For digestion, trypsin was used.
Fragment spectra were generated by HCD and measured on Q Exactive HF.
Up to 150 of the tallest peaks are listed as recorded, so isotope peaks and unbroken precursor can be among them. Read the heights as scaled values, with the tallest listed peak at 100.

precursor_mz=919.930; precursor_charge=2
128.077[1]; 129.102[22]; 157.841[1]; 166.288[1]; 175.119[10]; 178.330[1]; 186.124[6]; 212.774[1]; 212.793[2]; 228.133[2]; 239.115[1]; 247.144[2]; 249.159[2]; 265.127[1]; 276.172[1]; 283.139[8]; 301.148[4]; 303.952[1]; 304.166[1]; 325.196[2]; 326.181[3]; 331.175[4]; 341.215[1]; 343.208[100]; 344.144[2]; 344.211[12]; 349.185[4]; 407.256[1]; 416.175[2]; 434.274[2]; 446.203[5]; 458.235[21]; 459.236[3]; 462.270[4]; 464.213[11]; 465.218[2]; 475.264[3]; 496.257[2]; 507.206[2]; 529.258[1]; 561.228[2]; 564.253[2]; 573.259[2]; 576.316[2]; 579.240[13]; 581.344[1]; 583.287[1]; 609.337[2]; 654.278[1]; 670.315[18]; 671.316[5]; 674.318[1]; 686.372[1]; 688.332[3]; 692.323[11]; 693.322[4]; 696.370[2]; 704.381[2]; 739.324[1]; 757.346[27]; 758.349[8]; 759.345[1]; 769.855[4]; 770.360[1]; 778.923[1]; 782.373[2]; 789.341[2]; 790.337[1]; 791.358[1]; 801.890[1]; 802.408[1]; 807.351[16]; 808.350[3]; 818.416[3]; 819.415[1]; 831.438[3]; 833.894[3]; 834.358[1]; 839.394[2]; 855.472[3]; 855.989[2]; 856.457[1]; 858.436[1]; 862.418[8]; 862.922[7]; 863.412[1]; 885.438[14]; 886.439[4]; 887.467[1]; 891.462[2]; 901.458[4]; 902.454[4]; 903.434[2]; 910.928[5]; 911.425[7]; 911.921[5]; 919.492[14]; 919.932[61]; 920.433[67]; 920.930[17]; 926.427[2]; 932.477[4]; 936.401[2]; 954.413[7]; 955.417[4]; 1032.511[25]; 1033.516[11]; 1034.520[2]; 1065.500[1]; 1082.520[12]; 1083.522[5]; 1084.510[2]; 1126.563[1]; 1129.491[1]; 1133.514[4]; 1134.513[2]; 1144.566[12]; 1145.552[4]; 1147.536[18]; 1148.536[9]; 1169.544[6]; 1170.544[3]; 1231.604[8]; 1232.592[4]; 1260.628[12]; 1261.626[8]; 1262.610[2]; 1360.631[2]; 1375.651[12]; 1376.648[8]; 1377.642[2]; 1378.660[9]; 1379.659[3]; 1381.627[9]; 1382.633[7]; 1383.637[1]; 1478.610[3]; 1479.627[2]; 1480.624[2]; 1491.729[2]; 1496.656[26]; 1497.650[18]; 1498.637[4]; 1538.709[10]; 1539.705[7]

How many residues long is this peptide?
16 residues long.

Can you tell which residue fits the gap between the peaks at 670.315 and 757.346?
Gap of 87.031 observed, consistent with residue mass 87.032 for serine (S).

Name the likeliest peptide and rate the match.
N[+0.9840]GKYDLDFKSPDDPAR, confident

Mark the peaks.
175.12 → y1
186.12 → internal GK
276.17 → internal FK
283.14 → b3-H2O
301.15 → b3
325.20 → y3-H2O
326.18 → y3-NH3
343.21 → y3
344.14 → internal DLD
344.21 → y3 iso1
349.19 → internal GKY
446.20 → b4-H2O
458.24 → y4
459.24 → y4 iso1
464.21 → b4
465.22 → b4 iso1
507.21 → internal YDLD
561.23 → b5-H2O
573.26 → y5
579.24 → b5
670.32 → y6
671.32 → y6 iso1
674.32 → b6-H2O
688.33 → y12++
692.32 → b6
693.32 → b6 iso1
757.35 → y7
758.35 → y7 iso1
769.86 → y13++
770.36 → y13++ iso1
789.34 → b7-H2O
790.34 → b7-H2O iso1
807.35 → b7
808.35 → b7 iso1
862.42 → y15++
862.92 → y15++ iso1
885.44 → y8
886.44 → y8 iso1
910.93 → precursor-H2O++
911.43 → precursor-NH3++
911.92 → precursor-NH3++ iso1
919.93 → precursor++
920.43 → precursor++ iso1
920.93 → precursor++ iso2
926.43 → a8
936.40 → b8-H2O
954.41 → b8
955.42 → b8 iso1
1032.51 → y9
1033.52 → y9 iso1
1034.52 → y9 iso2
1082.52 → b9
1083.52 → b9 iso1
1147.54 → y10
1148.54 → y10 iso1
1169.54 → b10
1170.54 → b10 iso1
1260.63 → y11
1261.63 → y11 iso1
1375.65 → y12
1376.65 → y12 iso1
1377.64 → y12 iso2
1381.63 → b12
1382.63 → b12 iso1
1383.64 → b12 iso2
1496.66 → b13
1497.65 → b13 iso1
1538.71 → y13
1539.71 → y13 iso1